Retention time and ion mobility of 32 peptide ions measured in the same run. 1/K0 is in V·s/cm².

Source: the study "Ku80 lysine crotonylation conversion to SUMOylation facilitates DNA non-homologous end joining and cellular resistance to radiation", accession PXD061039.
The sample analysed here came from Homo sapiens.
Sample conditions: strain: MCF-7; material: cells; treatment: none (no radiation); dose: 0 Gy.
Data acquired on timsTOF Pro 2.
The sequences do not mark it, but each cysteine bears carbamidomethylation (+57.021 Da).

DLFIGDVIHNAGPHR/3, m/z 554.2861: 44.9 min, 1/K0 0.835
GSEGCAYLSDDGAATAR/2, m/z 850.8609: 16.8 min, 1/K0 1.061
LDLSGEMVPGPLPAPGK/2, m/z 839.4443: 57.3 min, 1/K0 1.082
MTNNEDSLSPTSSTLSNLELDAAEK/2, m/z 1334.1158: 55.3 min, 1/K0 1.335
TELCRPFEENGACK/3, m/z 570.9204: 13.7 min, 1/K0 0.823
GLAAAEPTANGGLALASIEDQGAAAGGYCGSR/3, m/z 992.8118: 57.2 min, 1/K0 1.139
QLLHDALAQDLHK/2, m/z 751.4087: 23.1 min, 1/K0 1.076
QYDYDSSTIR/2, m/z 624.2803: 13.2 min, 1/K0 0.936
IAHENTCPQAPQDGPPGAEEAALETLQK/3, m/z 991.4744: 40.2 min, 1/K0 1.007
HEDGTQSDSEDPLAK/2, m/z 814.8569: 7.4 min, 1/K0 1.042
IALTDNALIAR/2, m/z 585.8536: 40.0 min, 1/K0 0.924
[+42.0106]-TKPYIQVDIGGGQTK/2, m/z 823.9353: 35.2 min, 1/K0 1.083
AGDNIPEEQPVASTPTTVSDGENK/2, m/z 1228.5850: 27.4 min, 1/K0 1.258
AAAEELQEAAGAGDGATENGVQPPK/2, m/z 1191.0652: 30.6 min, 1/K0 1.256
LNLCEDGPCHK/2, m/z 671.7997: 9.5 min, 1/K0 0.958
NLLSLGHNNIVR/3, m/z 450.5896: 30.4 min, 1/K0 0.789
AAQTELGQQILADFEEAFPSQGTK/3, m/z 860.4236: 83.3 min, 1/K0 0.977
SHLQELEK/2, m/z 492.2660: 9.9 min, 1/K0 0.840
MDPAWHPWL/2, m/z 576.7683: 59.9 min, 1/K0 0.877
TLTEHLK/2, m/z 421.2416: 3.0 min, 1/K0 0.810
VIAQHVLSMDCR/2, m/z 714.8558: 20.8 min, 1/K0 1.031
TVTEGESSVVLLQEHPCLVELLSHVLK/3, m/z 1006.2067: 80.6 min, 1/K0 1.167
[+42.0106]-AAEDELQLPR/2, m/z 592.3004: 45.4 min, 1/K0 0.931
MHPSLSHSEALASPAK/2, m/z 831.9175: 9.5 min, 1/K0 1.058
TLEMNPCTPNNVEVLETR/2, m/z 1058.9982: 45.7 min, 1/K0 1.197
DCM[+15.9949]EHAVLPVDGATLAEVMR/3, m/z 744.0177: 62.7 min, 1/K0 0.911
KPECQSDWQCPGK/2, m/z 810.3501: 6.5 min, 1/K0 1.045
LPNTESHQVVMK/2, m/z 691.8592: 8.7 min, 1/K0 1.018
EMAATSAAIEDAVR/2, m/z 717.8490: 32.5 min, 1/K0 0.994
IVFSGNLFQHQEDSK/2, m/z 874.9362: 36.5 min, 1/K0 1.180
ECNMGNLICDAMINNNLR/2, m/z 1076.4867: 64.4 min, 1/K0 1.199
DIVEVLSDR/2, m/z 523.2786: 44.4 min, 1/K0 0.883